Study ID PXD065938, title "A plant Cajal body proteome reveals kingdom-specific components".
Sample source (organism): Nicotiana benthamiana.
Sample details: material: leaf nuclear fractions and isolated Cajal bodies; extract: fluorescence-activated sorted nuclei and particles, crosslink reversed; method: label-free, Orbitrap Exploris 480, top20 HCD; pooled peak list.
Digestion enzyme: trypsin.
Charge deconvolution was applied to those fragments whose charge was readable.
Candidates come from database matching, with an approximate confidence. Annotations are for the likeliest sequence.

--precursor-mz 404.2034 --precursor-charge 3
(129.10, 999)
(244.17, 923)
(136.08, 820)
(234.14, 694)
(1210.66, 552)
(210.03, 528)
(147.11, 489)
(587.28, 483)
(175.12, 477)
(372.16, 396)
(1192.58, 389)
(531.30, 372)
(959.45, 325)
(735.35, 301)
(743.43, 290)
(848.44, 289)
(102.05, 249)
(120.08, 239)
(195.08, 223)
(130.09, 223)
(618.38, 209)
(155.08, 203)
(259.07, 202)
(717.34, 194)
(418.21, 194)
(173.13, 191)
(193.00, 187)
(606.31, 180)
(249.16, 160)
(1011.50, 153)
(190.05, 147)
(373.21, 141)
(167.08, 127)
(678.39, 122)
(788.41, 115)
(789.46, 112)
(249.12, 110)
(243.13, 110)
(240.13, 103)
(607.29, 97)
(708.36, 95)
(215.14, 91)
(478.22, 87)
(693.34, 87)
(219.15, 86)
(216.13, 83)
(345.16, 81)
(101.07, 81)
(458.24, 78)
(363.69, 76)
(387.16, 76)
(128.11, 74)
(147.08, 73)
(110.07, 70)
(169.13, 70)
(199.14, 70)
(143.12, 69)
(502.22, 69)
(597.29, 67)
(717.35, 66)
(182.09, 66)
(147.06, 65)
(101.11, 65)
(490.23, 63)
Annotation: {"129.10": "y1-H2O", "136.08": "immonium Y", "234.14": "y2", "147.11": "y1", "587.28": "b5-H2O", "959.45": "b8-H2O", "735.35": "y6", "848.44": "y7", "102.05": "immonium E", "130.09": "y1-NH3", "717.34": "y6-H2O", "606.31": "y5", "1011.50": "y8", "478.22": "y4", "216.13": "y2-H2O", "345.16": "b3-H2O", "101.07": "a1", "458.24": "b4-H2O", "502.22": "int. EKED", "182.09": "b2-H2O", "101.11": "immonium K"}
Shortlist:
  QAYIEKEDSK, very high, 99%
PTMs: none; Theoretical neutral mass: 1209.5877 Da; Share of listed intensity explained: 43%; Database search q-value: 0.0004; Measured neutral mass: 1209.588 Da; Stretches of unproven order: Q1-A2, E7-D8